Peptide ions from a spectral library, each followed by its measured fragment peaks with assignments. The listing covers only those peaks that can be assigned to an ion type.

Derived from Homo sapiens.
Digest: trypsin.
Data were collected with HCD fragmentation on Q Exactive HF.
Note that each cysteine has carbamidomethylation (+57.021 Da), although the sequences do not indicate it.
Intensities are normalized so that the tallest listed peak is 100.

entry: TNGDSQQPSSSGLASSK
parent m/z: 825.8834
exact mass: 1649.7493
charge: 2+
        mz    rel_int        Ion
   172.072          7 NG internal
   198.087          6     b2-H2O
   216.098         34         b2
   234.145         15         y2
   273.120          7         b3
   321.177         26         y3
   370.135          6     b4-H2O
   371.121         15     b4-NH3
   388.147          6         b4
   392.215         20         y4
   457.168          9     b5-H2O
   505.300          6         y5
   562.320         20         y6
   649.354          8         y7
   736.385          8         y8
   823.418          7         y9
   902.457          7    y10-H2O
   920.471        100        y10
  1031.503         15    y11-NH3
  1159.560          6    y12-NH3
END
Assignment confidence: high

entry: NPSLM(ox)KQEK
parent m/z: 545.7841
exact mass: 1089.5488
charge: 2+
        mz    rel_int        Ion
   130.087         19     y1-NH3
   147.113         34         y1
   184.109         31         a2
   212.104         48         b2
   271.141         22         a3
   281.125         17     b3-H2O
   282.110         55     b3-NH3
   299.136         66         b3
   394.210         32     b4-H2O
   395.193         35     b4-NH3
   412.221         59         b4
   488.761         11       y8²⁺
   537.272         18    p-NH3²⁺
   679.347        100         y5
   792.431         54         y6
   862.430         11     y7-NH3
   879.463         32         y7
END
Assignment confidence: high

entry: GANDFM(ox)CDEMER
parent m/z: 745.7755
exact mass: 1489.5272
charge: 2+
        mz    rel_int        Ion
   175.120         89         y1
   243.109         21         b3
   304.162         25         y2
   358.137         51         b4
   435.202         32         y3
   564.246         49         y4
   679.270         35         y5
   839.307        100         y6
   922.339         69   y7-CH4SO
   986.338         87         y7
  1069.409         28   y8-CH4SO
  1184.435         21   y9-CH4SO
  1248.432         23         y9
END
Assignment confidence: high

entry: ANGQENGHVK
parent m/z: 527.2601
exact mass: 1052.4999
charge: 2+
        mz    rel_int        Ion
   130.087         20     y1-NH3
   147.113         47         y1
   169.061         65     b2-NH3
   186.088         99         b2
   226.082         15     b3-NH3
   243.110         66         b3
   246.182         29         y2
   440.261         24         y4
   554.306         53         y5
   665.337         49     y6-H2O
   683.348        100         y6
   868.425         91         y8
END
Assignment confidence: high

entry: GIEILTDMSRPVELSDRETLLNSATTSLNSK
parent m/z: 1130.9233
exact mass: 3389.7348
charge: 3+
        mz    rel_int        Ion
   130.087         20     y1-NH3
   143.118         38         a2
   147.113         30         y1
   171.113         33         b2
   234.146         88         y2
   300.156         53         b3
   331.162         34     y3-NH3
   348.189         82         y3
   413.241         40         b4
   461.273         32         y4
   526.325         19         b5
   548.305         43         y5
   649.354         36         y6
   750.401         32         y7
   817.940        100      y15²⁺
   908.474         17         y9
   975.516         27      y18²⁺
  1022.515         26        y10
  1116.581         49        b10
  1124.920         76    p-H2O³⁺
  1128.577         18      b20²⁺
  1138.094         21      y21²⁺
  1185.121         34      b21²⁺
  1242.148         25      b22²⁺
  1321.184         27      b24²⁺
  1325.181         20      y24²⁺
  1325.688         45  y24²⁺ 13C
  1371.710         33      b25²⁺
  1422.224         21      b26²⁺
  1441.739         27        b13
  1456.741         17  b27-H2O²⁺
  1465.753         30      b27²⁺
  1489.766         16      y27²⁺
  1522.289         48      b28²⁺
  1579.311         47      b29²⁺
  1622.820         18      b30²⁺
  1756.878         41        b16
END
Assignment confidence: high